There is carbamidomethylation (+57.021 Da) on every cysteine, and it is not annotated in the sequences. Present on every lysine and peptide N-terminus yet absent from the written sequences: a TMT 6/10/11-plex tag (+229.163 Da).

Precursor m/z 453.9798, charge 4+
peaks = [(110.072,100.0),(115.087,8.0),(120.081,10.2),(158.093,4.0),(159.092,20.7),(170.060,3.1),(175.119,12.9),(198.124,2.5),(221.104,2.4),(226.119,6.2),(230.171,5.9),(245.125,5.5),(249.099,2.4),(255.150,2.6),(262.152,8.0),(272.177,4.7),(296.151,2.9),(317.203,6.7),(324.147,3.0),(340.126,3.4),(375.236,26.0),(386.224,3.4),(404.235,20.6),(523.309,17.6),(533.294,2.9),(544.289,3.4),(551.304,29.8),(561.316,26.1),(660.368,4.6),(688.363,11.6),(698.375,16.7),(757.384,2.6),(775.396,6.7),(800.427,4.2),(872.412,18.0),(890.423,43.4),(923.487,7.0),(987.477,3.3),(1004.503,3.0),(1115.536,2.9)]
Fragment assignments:
m/z 110.072: Imm-H
m/z 120.081: Imm-F
m/z 158.093: y1-NH3
m/z 159.092: Imm-W
m/z 175.119: y1
m/z 198.124: int. PQ-CO
m/z 226.119: int. PQ
m/z 230.171: cleaved tag
m/z 245.125: y2-NH3
m/z 262.152: y2
m/z 296.151: int. HW-CO
m/z 317.203: b1
m/z 324.147: int. HW
m/z 340.126: int. HSD
m/z 375.236: y3
m/z 386.224: b2-H2O
m/z 404.235: b2
m/z 523.309: a3
m/z 533.294: b3-H2O
m/z 544.289: y4-NH3
m/z 551.304: b3
m/z 561.316: y4
m/z 660.368: a4
m/z 688.363: b4
m/z 698.375: y5
m/z 757.384: b5-H2O
m/z 775.396: b5
m/z 872.412: b6-H2O
m/z 890.423: b6
m/z 923.487: y7
m/z 987.477: b7
m/z 1115.536: b8
Plausible peptides:
#1 SSFHSDPQHWLSR	99%
Modifications: only the fixed ones | Molecular formula: C78[13C]4H118N23[15N]O23 | Theoretical neutral mass: 1811.8906 Da | Error: -0.3 ppm | Bond coverage: 12 of 12 | Protein: Specifically androgen-regulated gene protein (SARG, Q9BW04) | Position in protein: 312-324 | Protein's organism: Homo sapiens | Neutral mass: 1811.890 Da

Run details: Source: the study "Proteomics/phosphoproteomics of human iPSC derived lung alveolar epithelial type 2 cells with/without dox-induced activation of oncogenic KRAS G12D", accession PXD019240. This one is from Homo sapiens. Recorded for this sample: strain: iPSC line with NKX2-1 GFP and SFTPC tdTomato reporters; material: iPSC-derived alveolar epithelial type 2 cells; genotype: doxycycline-inducible KRAS G12D in AAVS1; extract: whole proteome; tmt mix: doxycycline vs vehicle. Digest: trypsin. Run on Q Exactive HF-X. The peak lists were processed by MaxQuant, which moves fragments of known charge to their 1+ m/z.